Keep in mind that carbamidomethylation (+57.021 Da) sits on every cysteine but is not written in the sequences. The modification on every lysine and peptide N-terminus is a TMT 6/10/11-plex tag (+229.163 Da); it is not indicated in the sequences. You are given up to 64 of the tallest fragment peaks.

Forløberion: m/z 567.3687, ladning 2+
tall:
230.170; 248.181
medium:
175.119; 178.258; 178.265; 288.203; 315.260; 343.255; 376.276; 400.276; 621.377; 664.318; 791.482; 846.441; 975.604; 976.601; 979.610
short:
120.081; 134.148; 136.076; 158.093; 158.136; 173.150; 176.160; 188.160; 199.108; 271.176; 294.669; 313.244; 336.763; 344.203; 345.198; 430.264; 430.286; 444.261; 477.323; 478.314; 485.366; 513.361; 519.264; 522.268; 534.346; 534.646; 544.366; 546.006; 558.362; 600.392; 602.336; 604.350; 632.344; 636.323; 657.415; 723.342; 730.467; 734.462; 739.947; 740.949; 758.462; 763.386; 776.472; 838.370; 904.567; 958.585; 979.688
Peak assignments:
ion	m/z
y1	376.276
y2	477.323
y3	534.346
y4	621.377
y5	734.462
y6	791.482
b1	343.255
b2	400.276
b3	513.361
b4	600.392
b5	657.415
b6	758.462
y4-NH3	604.350
a1	315.260
a3	485.366
a6	730.467
prec-H2O^2+	558.362
cleaved tag	230.170
ID: LGLSGTK (very high)
Modifications: only the fixed ones; Molecular formula: C45[13C]8H94N10[15N]2O14; Backbone bonds with an ion: 6 of 6; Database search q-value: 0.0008; Order not shown by the fragments: none

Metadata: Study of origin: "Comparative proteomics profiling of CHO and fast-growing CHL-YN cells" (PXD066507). Species: Cricetulus griseus. Conditions of this sample: tmt channels: CHO-K1-IgG cells, CHL-YN-IgG cells, lung tissue (triplicates); fraction: 23. Protease used: trypsin. Instrument: Orbitrap Fusion Lumos (fragmentation by HCD).